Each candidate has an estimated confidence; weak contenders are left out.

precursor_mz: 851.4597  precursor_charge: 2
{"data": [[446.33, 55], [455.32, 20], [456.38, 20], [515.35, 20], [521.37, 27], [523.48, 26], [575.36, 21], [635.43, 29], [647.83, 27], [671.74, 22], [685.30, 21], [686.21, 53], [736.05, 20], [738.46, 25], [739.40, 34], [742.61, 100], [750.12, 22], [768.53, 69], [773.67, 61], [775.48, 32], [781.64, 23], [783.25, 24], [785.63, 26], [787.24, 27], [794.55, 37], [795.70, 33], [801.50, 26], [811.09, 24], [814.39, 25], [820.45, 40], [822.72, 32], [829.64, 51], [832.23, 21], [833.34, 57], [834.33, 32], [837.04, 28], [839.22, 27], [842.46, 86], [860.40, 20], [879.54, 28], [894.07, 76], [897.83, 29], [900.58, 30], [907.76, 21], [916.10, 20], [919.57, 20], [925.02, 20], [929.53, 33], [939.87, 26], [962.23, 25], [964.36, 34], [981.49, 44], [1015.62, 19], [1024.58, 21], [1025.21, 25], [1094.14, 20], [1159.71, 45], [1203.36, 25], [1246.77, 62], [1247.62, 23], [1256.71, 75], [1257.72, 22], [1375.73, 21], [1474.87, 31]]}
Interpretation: ARVESTEQLIEIASR
Posterior probability: 99%
PTMs: none; Theoretical neutral mass: 1700.9057 Da; Explained intensity: 24%; Backbone bonds with an ion: 8 of 14; Source protein: Laminin subunit gamma-1 (LAMC1, F7CV04); Residues: 1139-1153
Ions assigned: 446.33 [y4], 515.35 [a5], 575.36 [y5], 801.50 [y7], 842.46 [p-H2O^2], 929.53 [y8], 1159.71 [y10], 1246.77 [y11], 1247.62 [y11+i], 1256.71 [b11], 1257.72 [b11+i], 1375.73 [y12], 1474.87 [y13]

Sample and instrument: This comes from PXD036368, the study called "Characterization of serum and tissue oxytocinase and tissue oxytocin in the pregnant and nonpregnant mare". Sample species: Equus caballus. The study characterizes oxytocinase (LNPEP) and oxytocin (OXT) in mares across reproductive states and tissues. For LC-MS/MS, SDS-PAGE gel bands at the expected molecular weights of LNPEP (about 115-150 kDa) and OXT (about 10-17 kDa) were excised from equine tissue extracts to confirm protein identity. The digestion used trypsin. Spectra from Orbitrap Fusion. MS2 resolution: low (0.5 m/z tolerance).